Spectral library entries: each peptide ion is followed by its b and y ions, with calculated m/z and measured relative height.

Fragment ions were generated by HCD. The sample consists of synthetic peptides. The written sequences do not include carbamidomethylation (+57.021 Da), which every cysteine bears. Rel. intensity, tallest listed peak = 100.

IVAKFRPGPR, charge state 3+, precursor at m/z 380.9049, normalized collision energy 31
175.119 4 y1+
213.160 1 b2+
365.211 8 y6++
426.246 7 y4+
429.259 14 y7++
464.777 100 y8++
514.312 23 y9++

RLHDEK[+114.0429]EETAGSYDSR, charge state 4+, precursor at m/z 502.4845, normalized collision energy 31
175.119 5 y1+
204.129 7 b3++
261.643 11 b4++
262.151 80 y2+
270.192 7 b2+
270.624 15 y4++
314.140 9 y5++
326.164 7 b5++
341.505 2 b7+++
342.651 2 y6++
377.178 69 y3+
384.520 3 b8+++
407.251 16 b3+
418.202 12 b9+++
441.881 7 b10+++
447.233 5 b6++
489.899 2 b12+++
511.754 13 b7++
522.278 21 b4+
540.241 59 y4+
576.276 24 b8++
626.799 18 b9++
627.273 44 y5+
651.321 14 b5+
662.318 11 b10++
678.805 1 y11++
684.295 100 y6+
690.829 9 b11++
734.345 6 b12++
755.332 21 y7+
856.380 4 y8+
893.459 2 b6+
1022.501 2 b7+

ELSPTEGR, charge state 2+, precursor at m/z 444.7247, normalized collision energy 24
232.140 15 y2+
243.134 17 b2+
280.145 100 y5++
323.661 42 y6++
330.166 5 b3+
361.183 11 y3+
427.219 8 b4+
462.231 17 y4+
559.283 83 y5+
646.315 73 y6+
759.400 1 y7+